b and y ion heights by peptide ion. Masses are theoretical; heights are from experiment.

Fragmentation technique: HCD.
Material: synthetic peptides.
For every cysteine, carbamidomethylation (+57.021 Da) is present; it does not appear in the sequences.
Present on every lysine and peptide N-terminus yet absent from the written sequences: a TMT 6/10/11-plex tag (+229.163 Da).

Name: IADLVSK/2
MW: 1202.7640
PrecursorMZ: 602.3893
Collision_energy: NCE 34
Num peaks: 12
343.254 59 b1
376.276 68 y1
414.291 31 b2
463.308 30 y2
529.318 100 b3
562.376 38 y3
642.402 29 b4
675.460 85 y4
741.471 26 b5
790.487 29 y5
828.503 12 b6
861.524 71 y6

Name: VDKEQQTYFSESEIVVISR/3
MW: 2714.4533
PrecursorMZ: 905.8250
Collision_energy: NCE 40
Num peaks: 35
175.119 83 y1
262.151 32 y2
329.239 36 b1
375.235 26 y3
401.265 11 b3^2+
444.266 100 b2
465.787 41 b4^2+
474.303 40 y4
529.816 51 b5^2+
573.372 29 y5
593.845 68 b6^2+
644.369 64 b7^2+
686.456 38 y6
725.901 35 b8^2+
799.435 20 b9^2+
801.523 5 b3
815.499 15 y7
842.951 11 b10^2+
902.531 54 y8
907.472 20 b11^2+
930.566 12 b4
950.988 10 b12^2+
1015.510 16 b13^2+
1031.573 32 y9
1058.625 15 b5
1072.052 2 b14^2+
1118.605 52 y10
1186.683 9 b6
1265.674 43 y11
1271.178 5 b18^2+
1287.731 4 b7
1428.737 20 y12
1529.785 10 y13
1657.843 4 y14
1785.902 2 y15

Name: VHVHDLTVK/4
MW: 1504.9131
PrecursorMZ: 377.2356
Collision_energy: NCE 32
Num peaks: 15
233.652 2 b2^2+
238.176 1 y2^2+
273.155 7 b5^3+
329.239 4 b1
344.533 2 b7^3+
351.716 17 b4^2+
376.276 87 y1
409.230 100 b5^2+
465.772 13 b6^2+
466.298 21 b2
475.344 23 y2
516.295 3 b7^2+
565.366 22 b3
576.392 4 y3
817.452 1 b5

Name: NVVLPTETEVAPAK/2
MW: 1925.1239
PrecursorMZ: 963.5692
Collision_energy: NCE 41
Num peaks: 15
344.213 80 b1
376.276 33 y1
443.282 100 b2
447.313 6 y2
542.350 85 b3
544.366 60 y3
615.403 24 y4
655.434 32 b4
714.471 5 y5
843.514 2 y6
853.534 1 b6
944.561 2 y7
982.577 1 b7
1212.667 2 b9
1271.704 2 y10

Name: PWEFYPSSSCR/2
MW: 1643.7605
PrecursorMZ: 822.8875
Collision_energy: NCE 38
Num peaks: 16
175.119 50 y1
327.223 4 b1
335.150 12 y2
422.182 11 y3
509.214 12 y4
513.302 30 b2
596.246 7 y5
642.345 100 b3
693.298 55 y6
789.413 86 b4
856.362 24 y7
952.477 47 b5
1003.430 43 y8
1132.473 20 y9
1136.561 3 b7
1318.552 13 y10

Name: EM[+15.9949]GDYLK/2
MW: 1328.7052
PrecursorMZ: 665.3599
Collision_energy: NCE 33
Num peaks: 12
359.213 66 b1
376.276 69 y1
489.360 18 y2
506.248 10 b2
563.270 3 b3
652.423 100 y3
678.297 44 b4
767.450 5 y4
824.472 16 y5
841.360 4 b5
954.444 7 b6
971.507 6 y6

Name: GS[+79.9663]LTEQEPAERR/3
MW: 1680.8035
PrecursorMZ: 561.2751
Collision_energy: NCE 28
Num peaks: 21
166.114 88 y2^2+
175.119 17 y1
287.192 2 b1
314.680 100 y5^2+
331.220 5 y2
379.201 8 y6^2+
443.230 43 y7^2+
454.190 8 b2
507.752 12 y8^2+
531.300 3 y4
558.276 11 y9^2+
567.274 2 b3
614.818 30 y10^2+
628.353 18 y5
668.322 3 b4
754.353 8 b11^2+
757.395 2 y6
797.364 8 b5
925.423 4 b6
1054.466 9 b7
1351.598 8 b10

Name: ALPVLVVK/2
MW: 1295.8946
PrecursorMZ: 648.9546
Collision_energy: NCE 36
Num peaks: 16
301.207 74 b1
376.276 32 y1
414.291 95 b2
442.313 2 y6^2+
475.344 30 y2
498.855 2 y7^2+
511.344 5 b3
574.413 25 y3
610.413 16 b4
687.497 23 y4
723.497 22 b5
786.565 6 y5
822.565 20 b6
883.618 100 y6
921.633 10 b7
996.702 16 y7

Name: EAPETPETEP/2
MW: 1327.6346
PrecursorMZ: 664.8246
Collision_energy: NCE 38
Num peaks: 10
116.071 59 y1
245.113 2 y2
359.213 28 b1
430.250 63 b2
527.303 5 b3
656.345 60 b4
757.393 100 b5
983.488 12 b7
1084.536 3 b8
1213.579 3 b9

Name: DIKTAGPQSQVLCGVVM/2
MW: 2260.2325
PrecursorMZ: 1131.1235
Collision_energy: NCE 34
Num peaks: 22
150.058 2 y1
249.127 5 y2
345.197 15 b1
458.281 4 b2
635.382 21 b8^2+
678.898 23 b9^2+
742.927 100 b10^2+
792.461 75 b11^2+
815.539 8 b3
849.004 33 b12^2+
916.587 5 b4
929.019 12 b13^2+
957.530 20 b14^2+
987.624 8 b5
1007.064 10 b15^2+
1044.645 7 b6
1056.598 3 b16^2+
1269.757 4 b8
1356.789 3 b9
1484.847 5 b10
1583.916 3 b11
1697.000 2 b12